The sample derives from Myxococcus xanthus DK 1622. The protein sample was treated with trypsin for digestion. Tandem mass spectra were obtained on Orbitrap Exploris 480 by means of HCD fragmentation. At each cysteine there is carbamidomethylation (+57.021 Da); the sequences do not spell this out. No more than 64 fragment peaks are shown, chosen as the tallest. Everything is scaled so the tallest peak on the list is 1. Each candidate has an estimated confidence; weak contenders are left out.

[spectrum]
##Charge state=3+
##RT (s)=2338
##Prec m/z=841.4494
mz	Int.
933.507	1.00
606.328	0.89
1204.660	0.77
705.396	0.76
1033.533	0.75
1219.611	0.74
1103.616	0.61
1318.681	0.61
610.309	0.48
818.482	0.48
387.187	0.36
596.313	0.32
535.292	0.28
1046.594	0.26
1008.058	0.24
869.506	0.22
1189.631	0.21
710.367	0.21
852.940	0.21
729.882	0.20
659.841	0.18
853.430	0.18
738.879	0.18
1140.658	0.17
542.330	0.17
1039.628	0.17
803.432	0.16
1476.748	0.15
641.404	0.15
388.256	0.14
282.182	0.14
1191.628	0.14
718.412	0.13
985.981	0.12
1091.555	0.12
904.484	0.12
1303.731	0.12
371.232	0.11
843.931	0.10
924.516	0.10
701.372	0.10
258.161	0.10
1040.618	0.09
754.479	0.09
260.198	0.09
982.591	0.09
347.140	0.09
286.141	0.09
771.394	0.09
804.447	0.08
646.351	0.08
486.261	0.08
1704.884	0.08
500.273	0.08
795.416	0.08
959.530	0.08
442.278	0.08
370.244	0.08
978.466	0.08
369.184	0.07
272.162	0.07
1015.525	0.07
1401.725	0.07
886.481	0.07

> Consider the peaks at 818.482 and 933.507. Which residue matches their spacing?
The spacing comes out at 115.025. That corresponds to aspartate (D), residue mass 115.027.

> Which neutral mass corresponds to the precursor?
Mass (neutral) 2521.326 Da, computed as (m/z − 1.00728) × 3.

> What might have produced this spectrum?
LQVEHPVTEWVTGLDLVAM[+15.9949]QIK (99%)

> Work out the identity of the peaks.
933.507 [y(8)]; 606.328 [y(5)]; 1204.660 [y(11)]; 705.396 [y(6)]; 1033.533 [b(9)]; 1219.611 [b(10)]; 1103.616 [y(10)]; 1318.681 [b(11)]; 610.309 [b(10)++]; 818.482 [y(7)]; 387.187 [internal TGLD]; 535.292 [y(4)]; 1046.594 [y(9)]; 869.506 [y(8)-CH4SO]; 710.367 [b(12)++]; 852.940 [b(15)++]; 659.841 [b(11)++]; 738.879 [b(13)++]; 1140.658 [y(11)-CH4SO]; 542.330 [y(5)-CH4SO]; 1476.748 [b(13)]; 388.256 [y(3)]; 1091.555 [y(19)++]; 904.484 [b(8)]; 1303.731 [y(12)]; 371.232 [y(3)-NH3]; 843.931 [b(15)-H2O++]; 754.479 [y(7)-CH4SO]; 260.198 [y(2)]; 982.591 [y(9)-CH4SO]; 347.140 [internal AM[+15.9949]Q]; 286.141 [internal GLD]; 795.416 [b(14)++]; 370.244 [y(3)-H2O]; 272.162 [internal TGL]; 1015.525 [b(9)-H2O]; 1401.725 [b(12)-H2O]; 886.481 [b(8)-H2O]